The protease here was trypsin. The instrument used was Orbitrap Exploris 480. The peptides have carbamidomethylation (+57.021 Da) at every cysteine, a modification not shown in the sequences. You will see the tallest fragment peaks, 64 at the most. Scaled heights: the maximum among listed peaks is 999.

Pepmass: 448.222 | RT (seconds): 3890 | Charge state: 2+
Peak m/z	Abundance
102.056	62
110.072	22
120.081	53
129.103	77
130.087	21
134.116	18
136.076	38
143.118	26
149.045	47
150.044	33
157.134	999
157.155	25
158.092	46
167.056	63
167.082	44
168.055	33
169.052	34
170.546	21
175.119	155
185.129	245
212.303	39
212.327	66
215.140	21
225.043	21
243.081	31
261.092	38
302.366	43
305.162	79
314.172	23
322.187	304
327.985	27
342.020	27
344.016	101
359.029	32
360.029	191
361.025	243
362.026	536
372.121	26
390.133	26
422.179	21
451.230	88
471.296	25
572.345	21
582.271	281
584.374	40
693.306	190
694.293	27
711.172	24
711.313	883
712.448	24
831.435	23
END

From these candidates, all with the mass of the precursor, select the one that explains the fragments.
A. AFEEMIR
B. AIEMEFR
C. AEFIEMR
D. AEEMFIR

B fits best.

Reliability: 0.99
Peak annotations: 175.119 = y1, 322.187 = y2, 451.230 = y3, 582.271 = y4, 711.313 = y5, 185.129 = b2, 314.172 = b3, 158.092 = y1-NH3, 305.162 = y2-NH3, 693.306 = y5-H2O, 694.293 = y5-NH3, 157.134 = a2, 243.081 = internal EM-H2O, 261.092 = internal EM, 372.121 = internal EME-H2O, 390.133 = internal EME, 102.056 = Imm-E, 120.081 = Imm-F